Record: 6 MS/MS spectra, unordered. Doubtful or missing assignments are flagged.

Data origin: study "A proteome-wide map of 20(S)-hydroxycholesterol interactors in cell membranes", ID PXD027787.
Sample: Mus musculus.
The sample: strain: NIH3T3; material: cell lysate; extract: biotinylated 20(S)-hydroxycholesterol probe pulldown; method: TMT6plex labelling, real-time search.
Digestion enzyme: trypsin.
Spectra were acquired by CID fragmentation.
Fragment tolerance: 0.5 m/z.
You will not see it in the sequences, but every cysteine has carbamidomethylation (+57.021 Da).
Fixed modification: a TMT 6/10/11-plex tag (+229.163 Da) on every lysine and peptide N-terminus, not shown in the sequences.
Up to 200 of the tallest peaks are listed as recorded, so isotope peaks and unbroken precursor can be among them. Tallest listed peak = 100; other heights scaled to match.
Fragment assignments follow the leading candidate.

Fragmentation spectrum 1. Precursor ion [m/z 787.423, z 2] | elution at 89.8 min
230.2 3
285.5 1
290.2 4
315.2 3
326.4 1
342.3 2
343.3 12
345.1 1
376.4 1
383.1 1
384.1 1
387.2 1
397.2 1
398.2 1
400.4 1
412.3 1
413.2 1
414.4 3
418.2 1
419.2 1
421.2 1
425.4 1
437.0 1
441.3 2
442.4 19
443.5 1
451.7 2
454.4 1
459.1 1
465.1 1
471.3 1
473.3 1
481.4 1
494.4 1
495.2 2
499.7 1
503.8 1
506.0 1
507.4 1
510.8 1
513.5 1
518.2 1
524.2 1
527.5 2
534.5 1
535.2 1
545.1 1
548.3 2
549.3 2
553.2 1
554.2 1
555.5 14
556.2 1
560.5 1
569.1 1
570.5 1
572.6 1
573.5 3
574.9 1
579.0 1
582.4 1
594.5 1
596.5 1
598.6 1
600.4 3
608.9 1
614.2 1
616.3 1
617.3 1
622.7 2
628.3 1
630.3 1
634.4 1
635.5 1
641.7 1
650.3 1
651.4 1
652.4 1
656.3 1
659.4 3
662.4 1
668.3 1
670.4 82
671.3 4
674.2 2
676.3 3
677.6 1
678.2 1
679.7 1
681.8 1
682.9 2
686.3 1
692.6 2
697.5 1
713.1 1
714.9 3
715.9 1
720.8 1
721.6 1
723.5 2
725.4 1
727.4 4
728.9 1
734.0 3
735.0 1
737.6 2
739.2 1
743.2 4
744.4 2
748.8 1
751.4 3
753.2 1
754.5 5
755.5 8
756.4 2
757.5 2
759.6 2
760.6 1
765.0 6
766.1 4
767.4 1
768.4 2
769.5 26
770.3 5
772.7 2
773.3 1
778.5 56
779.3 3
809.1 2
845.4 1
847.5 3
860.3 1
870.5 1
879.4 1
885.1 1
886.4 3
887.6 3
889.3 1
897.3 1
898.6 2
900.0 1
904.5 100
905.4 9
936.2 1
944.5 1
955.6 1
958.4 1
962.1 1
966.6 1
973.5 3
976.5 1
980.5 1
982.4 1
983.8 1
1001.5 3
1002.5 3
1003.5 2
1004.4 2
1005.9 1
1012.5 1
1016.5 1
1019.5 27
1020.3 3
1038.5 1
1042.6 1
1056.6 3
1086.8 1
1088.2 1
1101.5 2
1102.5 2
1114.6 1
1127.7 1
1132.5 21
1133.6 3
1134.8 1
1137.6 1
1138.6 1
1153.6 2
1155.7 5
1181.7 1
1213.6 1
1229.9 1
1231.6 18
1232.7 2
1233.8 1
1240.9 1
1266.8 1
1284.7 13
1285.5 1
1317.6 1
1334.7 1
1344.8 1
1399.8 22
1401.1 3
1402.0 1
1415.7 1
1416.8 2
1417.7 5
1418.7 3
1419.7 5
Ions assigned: 290.2: y2 | 676.3: y6 | 847.5: y8 | 904.5: y9 | 1019.5: y10 | 1132.5: y11 | 1231.6: y12 | 343.3: b1 | 442.4: b2 | 555.5: b3 | 670.4: b4 | 727.4: b5 | 898.6: b7 | 1056.6: b9 | 1155.7: b10 | 1284.7: b11 | 1399.8: b12 | 659.4: y6-NH3 | 886.4: y9-H2O | 1001.5: y10-H2O | 315.2: a1 | 414.4: a2 | 778.5: precursor-H2O++ | 443.5: b2 iso1 | 671.3: b4 iso1 | 905.4: y9 iso1 | 1020.3: y10 iso1 | 1133.6: y11 iso1 | 1232.7: y12 iso1
Shortlist:
#1 LVIN(deam)GGNGTVEDR (99%)
Molecular formula: C63[13C]4H113N18[15N]O24
Share of listed intensity explained: 63%
Cleavages seen: 10 of 12
Species: Mus musculus

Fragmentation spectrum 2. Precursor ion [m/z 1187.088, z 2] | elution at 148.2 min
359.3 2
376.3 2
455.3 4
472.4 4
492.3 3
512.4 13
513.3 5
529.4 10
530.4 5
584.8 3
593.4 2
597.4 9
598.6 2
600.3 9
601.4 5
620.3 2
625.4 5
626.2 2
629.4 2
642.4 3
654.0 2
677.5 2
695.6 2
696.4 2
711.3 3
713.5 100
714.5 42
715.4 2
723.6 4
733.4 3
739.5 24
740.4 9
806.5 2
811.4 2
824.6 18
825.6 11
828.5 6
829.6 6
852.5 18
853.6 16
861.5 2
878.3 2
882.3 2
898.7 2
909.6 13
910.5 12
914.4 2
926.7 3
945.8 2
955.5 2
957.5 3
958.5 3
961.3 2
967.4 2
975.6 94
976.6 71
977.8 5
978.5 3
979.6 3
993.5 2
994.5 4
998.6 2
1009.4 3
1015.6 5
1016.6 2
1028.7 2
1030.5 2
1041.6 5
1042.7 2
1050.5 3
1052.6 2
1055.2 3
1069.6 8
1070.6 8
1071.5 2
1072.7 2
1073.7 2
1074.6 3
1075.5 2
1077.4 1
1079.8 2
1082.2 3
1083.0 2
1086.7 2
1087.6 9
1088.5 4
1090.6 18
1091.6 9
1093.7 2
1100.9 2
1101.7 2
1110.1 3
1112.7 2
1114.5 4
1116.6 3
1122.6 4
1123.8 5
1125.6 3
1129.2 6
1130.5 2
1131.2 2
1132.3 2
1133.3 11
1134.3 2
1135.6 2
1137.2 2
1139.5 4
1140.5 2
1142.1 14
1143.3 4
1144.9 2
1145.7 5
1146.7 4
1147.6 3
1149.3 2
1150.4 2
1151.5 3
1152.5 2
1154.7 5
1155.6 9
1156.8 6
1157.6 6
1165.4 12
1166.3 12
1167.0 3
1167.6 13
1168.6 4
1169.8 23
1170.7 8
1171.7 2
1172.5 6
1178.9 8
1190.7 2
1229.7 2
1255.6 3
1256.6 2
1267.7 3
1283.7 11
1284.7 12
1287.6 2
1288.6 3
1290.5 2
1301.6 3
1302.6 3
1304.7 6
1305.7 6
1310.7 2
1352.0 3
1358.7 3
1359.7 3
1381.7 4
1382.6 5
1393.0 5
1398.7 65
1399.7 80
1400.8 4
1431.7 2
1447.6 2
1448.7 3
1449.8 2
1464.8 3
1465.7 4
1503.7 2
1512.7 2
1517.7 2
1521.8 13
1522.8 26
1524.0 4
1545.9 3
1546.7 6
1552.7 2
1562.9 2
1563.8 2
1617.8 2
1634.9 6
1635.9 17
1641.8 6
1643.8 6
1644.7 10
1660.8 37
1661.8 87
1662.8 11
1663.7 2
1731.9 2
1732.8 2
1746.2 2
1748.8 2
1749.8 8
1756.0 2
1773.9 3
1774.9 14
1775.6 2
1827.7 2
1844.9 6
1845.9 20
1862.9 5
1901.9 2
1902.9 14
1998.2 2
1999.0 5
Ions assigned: 472.4: y4 | 529.4: y5 | 600.3: y6 | 713.5: y7 | 828.5: y8 | 975.6: y9 | 1090.6: y10 | 1304.7: y12 | 1464.8: y13 | 1521.8: y14 | 1634.9: y15 | 1748.8: y16 | 512.4: b2 | 625.4: b3 | 739.5: b4 | 852.5: b5 | 909.6: b6 | 1069.6: b7 | 1283.7: b9 | 1398.7: b10 | 1545.9: b11 | 1660.8: b12 | 1773.9: b13 | 1901.9: b15 | 1999.0: b16 | 455.3: y4-NH3 | 696.4: y7-NH3 | 957.5: y9-H2O | 1503.7: y14-H2O | 1731.9: y16-NH3 | 1167.6: b8-NH3 | 1381.7: b10-NH3 | 1643.8: b12-NH3 | 597.4: a3 | 824.6: a5 | 1041.6: a7 | 513.3: b2 iso1 | 714.5: y7 iso1 | 740.4: b4 iso1 | 976.6: y9 iso1 | 1091.6: y10 iso1 | 1168.6: b8-NH3 iso1 | 1305.7: y12 iso1 | 1732.8: y16-NH3 iso1
Shortlist:
#1 EH(ox)INLGCDVDFDIAGPSIR (70%)

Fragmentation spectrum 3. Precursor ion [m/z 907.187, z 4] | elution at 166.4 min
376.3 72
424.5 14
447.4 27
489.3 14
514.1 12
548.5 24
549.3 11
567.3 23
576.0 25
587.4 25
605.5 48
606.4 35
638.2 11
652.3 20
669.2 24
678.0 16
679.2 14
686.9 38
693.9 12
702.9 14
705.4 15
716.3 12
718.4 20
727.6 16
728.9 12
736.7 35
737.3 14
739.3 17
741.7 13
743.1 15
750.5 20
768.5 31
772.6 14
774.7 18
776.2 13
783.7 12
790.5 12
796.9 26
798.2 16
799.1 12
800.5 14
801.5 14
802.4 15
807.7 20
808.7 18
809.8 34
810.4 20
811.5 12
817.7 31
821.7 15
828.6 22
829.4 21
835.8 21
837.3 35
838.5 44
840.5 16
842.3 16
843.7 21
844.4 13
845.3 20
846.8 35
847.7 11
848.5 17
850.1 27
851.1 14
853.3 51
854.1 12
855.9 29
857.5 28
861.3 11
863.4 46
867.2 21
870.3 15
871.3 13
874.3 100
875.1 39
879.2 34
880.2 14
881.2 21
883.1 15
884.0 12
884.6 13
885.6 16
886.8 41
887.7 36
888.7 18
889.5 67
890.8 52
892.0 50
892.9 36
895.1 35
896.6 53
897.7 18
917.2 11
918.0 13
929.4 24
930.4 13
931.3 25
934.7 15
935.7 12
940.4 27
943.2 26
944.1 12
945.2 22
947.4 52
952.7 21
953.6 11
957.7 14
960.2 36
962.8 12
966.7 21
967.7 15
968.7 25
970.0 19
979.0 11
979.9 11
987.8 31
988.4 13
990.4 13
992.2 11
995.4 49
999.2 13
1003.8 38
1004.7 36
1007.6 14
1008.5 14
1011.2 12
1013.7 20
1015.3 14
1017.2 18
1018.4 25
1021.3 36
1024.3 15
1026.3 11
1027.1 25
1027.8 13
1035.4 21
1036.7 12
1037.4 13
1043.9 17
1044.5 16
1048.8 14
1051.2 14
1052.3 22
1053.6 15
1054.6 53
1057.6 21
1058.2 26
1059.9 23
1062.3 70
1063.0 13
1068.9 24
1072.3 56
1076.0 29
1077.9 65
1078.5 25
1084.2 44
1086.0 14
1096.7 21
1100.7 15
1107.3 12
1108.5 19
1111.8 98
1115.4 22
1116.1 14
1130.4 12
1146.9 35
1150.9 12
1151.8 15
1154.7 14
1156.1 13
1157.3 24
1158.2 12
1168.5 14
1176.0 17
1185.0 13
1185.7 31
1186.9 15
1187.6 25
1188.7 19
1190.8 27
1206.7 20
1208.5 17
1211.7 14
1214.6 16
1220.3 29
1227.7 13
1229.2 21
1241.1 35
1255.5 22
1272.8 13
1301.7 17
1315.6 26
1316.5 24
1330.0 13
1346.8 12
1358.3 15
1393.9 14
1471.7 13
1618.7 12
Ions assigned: 376.3: y1 | 447.4: y2 | 548.5: y3 | 605.5: y4 | 768.5: y5 | 853.3: y15++ | 896.6: y16++ | 1077.9: y20++ | 1168.5: b8 | 1315.6: b9 | 1618.7: b12 | 1062.3: b18++ | 1111.8: b19++ | 1358.3: b24++ | 1393.9: b25++ | 1316.5: b9 iso1
Shortlist:
#1 NNPEYSSFFGVM(ox)GASSAMVFSAMGAAYGTAK via the M+1 peak (75%)
#2 NNPEYSSFFGVMGASSAM(ox)VFSAMGAAYGTAK via the M+1 peak (10%)
#3 NNPEYSSFFGVMGASSAMVFSAM(ox)GAAYGTAK via the M+1 peak (5%)
These differ only in where the modification sits.

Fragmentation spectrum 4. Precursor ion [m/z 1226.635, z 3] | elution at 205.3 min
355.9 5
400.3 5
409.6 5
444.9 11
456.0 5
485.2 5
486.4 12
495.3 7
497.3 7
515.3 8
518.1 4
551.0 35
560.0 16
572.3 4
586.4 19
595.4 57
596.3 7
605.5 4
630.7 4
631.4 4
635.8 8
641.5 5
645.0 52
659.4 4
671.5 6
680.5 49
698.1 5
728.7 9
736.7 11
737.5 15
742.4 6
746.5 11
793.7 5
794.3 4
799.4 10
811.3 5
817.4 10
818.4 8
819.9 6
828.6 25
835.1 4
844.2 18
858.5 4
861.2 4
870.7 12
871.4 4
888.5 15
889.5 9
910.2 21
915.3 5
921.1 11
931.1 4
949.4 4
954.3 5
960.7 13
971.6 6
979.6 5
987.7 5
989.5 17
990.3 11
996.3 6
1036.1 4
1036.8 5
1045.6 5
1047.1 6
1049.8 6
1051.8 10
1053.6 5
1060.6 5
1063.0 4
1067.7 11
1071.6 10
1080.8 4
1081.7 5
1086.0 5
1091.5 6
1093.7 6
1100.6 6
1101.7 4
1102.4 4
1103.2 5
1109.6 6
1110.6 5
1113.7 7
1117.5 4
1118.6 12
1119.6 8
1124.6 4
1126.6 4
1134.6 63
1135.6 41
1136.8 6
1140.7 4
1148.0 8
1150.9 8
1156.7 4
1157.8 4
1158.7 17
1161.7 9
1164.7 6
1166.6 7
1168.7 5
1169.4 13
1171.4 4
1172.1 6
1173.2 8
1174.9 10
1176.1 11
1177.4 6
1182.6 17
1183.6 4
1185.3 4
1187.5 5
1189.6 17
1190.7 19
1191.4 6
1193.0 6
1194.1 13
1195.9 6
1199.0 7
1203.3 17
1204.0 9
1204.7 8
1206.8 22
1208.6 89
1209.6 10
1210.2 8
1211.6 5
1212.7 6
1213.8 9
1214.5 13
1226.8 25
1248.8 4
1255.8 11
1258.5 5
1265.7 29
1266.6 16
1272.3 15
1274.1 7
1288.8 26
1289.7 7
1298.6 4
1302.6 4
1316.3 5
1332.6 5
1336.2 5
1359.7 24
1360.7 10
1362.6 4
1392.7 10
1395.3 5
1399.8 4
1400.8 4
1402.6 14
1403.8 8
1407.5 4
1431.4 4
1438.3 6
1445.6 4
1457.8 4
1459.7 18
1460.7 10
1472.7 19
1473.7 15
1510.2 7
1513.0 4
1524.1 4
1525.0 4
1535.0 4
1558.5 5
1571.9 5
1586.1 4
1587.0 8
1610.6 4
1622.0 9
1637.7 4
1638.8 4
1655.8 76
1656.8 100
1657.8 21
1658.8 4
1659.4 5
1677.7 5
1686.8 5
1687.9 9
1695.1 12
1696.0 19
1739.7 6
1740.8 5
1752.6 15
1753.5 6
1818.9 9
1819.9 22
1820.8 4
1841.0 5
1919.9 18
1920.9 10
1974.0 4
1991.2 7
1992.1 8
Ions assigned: 1134.6: y9 | 1265.7: y10 | 1402.6: y11 | 1459.7: y12 | 1655.8: y14 | 828.6: y14++ | 1818.9: y15 | 910.2: y15++ | 1919.9: y16 | 960.7: y16++ | 515.3: b3 | 572.3: b4 | 659.4: b5 | 746.5: b6 | 888.5: b8 | 989.5: b9 | 1118.6: b10 | 1189.6: b11 | 595.4: b11++ | 1288.8: b12 | 645.0: b12++ | 1359.7: b13 | 680.5: b13++ | 1472.7: b14 | 844.2: b16++ | 1206.8: b23++ | 1272.3: b24++ | 921.1: b18-H2O++ | 1622.0: b30-H2O++ | 799.4: b7-H2O or y6-H2O | 817.4: y6 or b7 | 889.5: b8 iso1 | 990.3: b9 iso1 | 1119.6: b10 iso1 | 1135.6: y9 iso1 | 1266.6: y10 iso1 | 1289.7: b12 iso1 | 1360.7: b13 iso1 | 1403.8: y11 iso1 | 1460.7: y12 iso1 | 1473.7: b14 iso1 | 1920.9: y16 iso1
Shortlist:
#1 DLGGSSAATEAVAILTATYPVGHMPYGWLTEIR via the M+1 peak (99%)
Molecular formula: C163[13C]4H259N40[15N]O50S
Share of listed intensity explained: 39%
Cleavages seen: 19 of 32

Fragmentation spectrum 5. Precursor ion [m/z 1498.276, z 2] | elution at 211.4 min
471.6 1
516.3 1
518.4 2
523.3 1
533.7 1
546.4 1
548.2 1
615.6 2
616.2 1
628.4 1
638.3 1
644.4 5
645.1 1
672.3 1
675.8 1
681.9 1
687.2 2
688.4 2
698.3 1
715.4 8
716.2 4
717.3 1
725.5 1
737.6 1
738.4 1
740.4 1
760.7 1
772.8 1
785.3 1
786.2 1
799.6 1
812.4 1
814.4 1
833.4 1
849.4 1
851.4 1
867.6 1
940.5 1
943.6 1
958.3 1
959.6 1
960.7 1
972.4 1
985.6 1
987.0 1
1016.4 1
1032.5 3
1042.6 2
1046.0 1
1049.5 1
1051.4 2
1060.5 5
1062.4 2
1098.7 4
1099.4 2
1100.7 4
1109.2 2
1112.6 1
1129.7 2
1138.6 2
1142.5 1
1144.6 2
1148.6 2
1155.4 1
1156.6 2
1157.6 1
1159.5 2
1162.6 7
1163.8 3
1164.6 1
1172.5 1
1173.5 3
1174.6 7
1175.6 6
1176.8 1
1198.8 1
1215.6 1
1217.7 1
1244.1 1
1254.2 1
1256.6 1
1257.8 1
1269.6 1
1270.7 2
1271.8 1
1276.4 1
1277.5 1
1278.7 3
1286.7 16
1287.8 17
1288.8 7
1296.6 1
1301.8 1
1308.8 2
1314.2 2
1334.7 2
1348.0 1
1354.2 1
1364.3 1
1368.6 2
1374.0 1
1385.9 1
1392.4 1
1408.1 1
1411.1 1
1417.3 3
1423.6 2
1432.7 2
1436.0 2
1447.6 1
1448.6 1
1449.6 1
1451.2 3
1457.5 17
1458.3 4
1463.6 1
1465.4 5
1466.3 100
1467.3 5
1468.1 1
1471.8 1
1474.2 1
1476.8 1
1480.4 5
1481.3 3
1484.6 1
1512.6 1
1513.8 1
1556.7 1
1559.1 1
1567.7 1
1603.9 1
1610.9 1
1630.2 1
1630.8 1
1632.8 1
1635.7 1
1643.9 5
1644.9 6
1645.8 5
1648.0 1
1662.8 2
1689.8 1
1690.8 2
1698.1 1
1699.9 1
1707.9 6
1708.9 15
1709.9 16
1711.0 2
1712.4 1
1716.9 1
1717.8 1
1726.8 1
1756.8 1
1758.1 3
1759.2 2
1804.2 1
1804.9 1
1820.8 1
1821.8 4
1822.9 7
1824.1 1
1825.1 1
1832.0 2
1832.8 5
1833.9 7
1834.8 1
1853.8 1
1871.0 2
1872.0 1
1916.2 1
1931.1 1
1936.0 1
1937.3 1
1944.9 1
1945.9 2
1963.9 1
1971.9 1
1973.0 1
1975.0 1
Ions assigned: 1162.6: y10 | 1707.9: y15 | 644.4: b4 | 715.4: b5 | 1060.5: b8 | 1173.5: b9 | 1286.7: b10 | 1144.6: y10-H2O | 1042.6: b8-H2O | 716.2: b5 iso1 | 1163.8: y10 iso1
Shortlist:
#1 DNGQAPFTIIPVFSDLSILGM(ox)EPMR via the M+2 peak (55%)
#2 DNGQAPFTIIPVFSDLSILGMEPM(ox)R via the M+2 peak (35%)
These differ only in where the modification sits.
Species: Mus musculus

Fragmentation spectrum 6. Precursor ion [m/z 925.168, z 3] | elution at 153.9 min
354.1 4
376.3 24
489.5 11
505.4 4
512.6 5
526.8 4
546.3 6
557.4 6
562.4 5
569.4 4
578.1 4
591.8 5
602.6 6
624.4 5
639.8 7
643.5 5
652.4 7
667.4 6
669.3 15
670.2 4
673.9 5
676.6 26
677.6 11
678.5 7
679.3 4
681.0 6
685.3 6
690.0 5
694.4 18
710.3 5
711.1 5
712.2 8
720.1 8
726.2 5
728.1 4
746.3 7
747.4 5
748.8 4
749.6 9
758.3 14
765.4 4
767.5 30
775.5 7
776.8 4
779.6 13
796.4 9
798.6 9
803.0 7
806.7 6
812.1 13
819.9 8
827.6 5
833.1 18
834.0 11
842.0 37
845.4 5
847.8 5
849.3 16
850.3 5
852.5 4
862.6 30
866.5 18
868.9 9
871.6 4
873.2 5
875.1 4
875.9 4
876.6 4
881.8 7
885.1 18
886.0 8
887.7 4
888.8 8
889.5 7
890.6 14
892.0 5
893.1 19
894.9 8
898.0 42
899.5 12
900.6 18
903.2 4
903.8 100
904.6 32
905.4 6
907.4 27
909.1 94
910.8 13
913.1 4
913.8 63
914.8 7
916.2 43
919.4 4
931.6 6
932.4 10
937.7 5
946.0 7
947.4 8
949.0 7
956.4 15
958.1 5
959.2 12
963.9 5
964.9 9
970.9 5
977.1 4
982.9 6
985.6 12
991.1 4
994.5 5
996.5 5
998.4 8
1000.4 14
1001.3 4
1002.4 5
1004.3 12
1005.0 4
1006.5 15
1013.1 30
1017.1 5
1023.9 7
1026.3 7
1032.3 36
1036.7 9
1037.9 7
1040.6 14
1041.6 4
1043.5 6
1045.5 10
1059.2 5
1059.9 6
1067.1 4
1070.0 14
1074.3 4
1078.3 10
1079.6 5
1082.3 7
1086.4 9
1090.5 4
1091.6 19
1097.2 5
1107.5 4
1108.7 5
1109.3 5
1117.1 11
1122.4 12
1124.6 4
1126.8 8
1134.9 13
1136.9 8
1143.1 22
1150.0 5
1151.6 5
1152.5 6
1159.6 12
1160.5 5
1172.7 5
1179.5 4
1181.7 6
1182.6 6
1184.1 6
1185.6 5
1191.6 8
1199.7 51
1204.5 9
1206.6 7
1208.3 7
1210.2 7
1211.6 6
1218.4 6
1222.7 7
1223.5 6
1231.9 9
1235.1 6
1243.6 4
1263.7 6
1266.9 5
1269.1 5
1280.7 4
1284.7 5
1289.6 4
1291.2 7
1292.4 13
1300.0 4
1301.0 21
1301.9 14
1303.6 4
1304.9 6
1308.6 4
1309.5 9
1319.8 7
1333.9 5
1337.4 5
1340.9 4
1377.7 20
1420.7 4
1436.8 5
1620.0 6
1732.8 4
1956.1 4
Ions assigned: 376.3: y1 | 749.6: y4 | 862.6: y5 | 1091.6: y7 | 1206.6: y8 | 1319.8: y9 | 1420.7: y10 | 796.4: y12++ | 1032.3: y16++ | 1159.6: y18++ | 557.4: b3 | 710.3: b4 | 1182.6: b8 | 842.0: b13++ | 956.4: b15++ | 1013.1: b16++ | 1086.4: b17++ | 1143.1: b18++ | 1199.7: b19++ | 833.1: b13-H2O++ | 489.5: y2 or y6++ | 767.5: y11++ or y18-H2O+++
Shortlist:
#1 IITH(ox)PNFNGNTLDNDIM(ox)LIK (35%)
#2 IITHP(ox)NFNGNTLDNDIM(ox)LIK (35%)
These differ only in where the modification sits.